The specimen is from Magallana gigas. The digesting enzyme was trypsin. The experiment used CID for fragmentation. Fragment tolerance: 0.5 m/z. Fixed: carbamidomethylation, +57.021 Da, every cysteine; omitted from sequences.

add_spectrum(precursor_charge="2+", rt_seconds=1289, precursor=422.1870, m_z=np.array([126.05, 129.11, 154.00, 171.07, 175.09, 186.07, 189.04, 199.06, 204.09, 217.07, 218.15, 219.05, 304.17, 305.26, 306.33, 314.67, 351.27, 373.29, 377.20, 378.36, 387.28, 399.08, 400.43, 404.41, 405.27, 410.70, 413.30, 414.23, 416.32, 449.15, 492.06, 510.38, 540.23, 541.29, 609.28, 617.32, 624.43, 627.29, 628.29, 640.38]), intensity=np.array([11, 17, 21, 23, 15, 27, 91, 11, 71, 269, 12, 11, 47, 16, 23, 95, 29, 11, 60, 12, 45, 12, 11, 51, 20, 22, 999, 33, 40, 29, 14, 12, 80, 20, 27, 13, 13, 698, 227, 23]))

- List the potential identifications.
  SESYAMR - 99%

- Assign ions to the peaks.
  189.04	a2
217.07	b2
304.17	b3
377.20	y3
378.36	y3 isotope
413.30	p-H2O²⁺
449.15	b4-H2O
540.23	y4
541.29	y4 isotope
609.28	y5-H2O
627.29	y5
628.29	y5 isotope

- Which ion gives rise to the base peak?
  Peak at m/z 413.30, assigned p-H2O²⁺: the whole peptide after loss of water.

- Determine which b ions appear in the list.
  b2 and b3.